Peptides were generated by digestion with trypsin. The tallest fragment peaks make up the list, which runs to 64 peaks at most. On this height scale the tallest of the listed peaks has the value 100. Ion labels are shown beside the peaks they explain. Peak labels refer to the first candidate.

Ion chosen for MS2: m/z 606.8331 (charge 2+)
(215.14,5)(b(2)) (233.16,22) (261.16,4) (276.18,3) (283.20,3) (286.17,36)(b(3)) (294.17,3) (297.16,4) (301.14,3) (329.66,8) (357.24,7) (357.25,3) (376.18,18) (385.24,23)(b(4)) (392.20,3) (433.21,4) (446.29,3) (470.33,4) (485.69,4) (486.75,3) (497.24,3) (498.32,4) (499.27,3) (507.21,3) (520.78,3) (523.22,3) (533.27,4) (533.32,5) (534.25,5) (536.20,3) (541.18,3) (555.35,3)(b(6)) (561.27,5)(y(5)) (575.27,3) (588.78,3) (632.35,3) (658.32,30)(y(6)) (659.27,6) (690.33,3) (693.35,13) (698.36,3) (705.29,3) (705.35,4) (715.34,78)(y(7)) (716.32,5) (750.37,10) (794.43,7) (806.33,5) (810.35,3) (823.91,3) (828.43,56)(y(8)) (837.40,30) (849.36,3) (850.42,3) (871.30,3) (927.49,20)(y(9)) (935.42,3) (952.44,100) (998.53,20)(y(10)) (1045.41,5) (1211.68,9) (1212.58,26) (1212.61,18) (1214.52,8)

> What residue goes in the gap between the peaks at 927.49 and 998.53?
Taking the difference yields 71.04, in agreement with alanine (A), residue mass 71.04.

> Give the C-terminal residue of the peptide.
Arginine, written R.

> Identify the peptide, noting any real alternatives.
TIAVIGPNANSR (prob. 0.99)

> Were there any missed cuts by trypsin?
Zero missed sites.

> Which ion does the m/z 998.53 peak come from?
m/z 998.53 is due to y(10), that is, the last 10 residues (AVIGPNANSR), charge 1+.

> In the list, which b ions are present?
b2, b3, b4 and b6.